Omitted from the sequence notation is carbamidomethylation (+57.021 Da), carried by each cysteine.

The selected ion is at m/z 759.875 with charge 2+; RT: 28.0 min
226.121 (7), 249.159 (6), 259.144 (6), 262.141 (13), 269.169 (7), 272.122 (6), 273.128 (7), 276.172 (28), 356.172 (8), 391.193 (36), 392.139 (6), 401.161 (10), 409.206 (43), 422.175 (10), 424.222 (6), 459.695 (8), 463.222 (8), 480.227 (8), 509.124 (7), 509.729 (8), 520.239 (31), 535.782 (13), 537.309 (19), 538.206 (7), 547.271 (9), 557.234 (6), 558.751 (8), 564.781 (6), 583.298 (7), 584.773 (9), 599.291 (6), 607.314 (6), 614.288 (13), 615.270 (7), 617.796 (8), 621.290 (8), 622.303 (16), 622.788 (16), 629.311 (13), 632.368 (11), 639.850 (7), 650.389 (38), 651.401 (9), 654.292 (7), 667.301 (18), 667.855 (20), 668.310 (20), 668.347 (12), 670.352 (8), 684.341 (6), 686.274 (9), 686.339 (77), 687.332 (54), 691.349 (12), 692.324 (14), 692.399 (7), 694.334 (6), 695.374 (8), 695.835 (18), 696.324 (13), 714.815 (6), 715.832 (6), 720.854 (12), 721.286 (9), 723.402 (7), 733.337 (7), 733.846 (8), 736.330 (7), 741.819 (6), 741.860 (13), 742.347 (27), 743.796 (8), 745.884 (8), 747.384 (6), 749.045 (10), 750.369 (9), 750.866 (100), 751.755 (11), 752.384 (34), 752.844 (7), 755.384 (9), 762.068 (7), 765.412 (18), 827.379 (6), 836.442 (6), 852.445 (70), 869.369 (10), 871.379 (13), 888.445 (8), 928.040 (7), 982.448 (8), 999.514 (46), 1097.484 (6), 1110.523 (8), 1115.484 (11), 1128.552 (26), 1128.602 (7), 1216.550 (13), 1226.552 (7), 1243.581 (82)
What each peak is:
  262.141 y2 +DK
  409.206 y3 +F
  537.309 y4 +K
  650.389 y5 +L
  765.412 y6 +D
  852.445 y7 +S
  999.514 y8 +F
  1128.552 y9 +E
  564.781 y9++
  1243.581 y10 +D
  622.303 y10++
  686.339 y11++ +K
  276.172 b2 +FK
  391.193 b3 +D
  520.239 b4 +E
  667.301 b5 +F
  869.369 b7 +SD
  982.448 b8 +L
  629.311 b10++ +KF
  632.368 y5-H2O
  1226.552 y10-NH3
  259.144 b2-NH3
  736.330 b6-H2O
  547.271 b9-NH3++
  750.866 precursor-H2O++
What it could be:
1. FKDEFSDLKFDK	0.99
Modified residues: none
Formula: C71H103N15O22
Calculated monoisotopic mass: 1517.7402 Da
Share of listed intensity explained: 49%
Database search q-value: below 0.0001
Order not fixed by the main ion series: D11-K12

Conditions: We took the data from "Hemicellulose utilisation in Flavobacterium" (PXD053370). Taxonomy: Flavobacterium sp. F52. The sample: strain: DSM2064 (UW101); material: whole cells; medium: minimal A medium with xyloglucan. Protease: trypsin. Spectra were acquired on Orbitrap Fusion.